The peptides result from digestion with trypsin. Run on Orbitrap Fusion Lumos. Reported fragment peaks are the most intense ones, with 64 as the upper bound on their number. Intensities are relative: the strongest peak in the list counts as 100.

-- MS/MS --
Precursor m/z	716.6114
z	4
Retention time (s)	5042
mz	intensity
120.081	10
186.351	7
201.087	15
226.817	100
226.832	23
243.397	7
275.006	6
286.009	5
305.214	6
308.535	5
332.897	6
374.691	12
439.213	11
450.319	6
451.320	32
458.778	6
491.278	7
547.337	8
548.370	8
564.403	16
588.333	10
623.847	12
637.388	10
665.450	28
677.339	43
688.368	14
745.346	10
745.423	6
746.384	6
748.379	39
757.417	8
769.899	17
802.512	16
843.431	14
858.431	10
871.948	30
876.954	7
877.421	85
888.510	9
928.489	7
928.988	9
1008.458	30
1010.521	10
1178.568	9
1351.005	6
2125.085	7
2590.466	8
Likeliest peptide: [+304.2071]-GEGEAEMLGFYEAMQNHTIK[+304.2071] [99%]
Calculated monoisotopic mass: 2862.4177 Da | Error: -0.4 ppm | Intensity explained: 60% | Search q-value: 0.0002 | Precursor neutral mass: 2862.416 Da | Residues whose order the peaks leave open: G1-E2, G3-E4, M14-Q15
Assignments:
- y1+, 451.320
- y2+, 564.403
- y3+, 665.450
- y4+, 802.512
- y5++, 458.778
- y7++, 588.333
- y8++, 623.847
- y9++, 688.368
- y10++, 769.899
- y11++, 843.431
- y12++, 871.948
- y13++, 928.489
- b2+, 491.278
- b4+, 677.339
- b5+, 748.379
- b6+, 877.421
- b7+, 1008.458
- b9+, 1178.568
- internal-EA, 201.087
- imm(F), 120.081
- cleaved tag, 305.214
- y13++ 13C, 928.988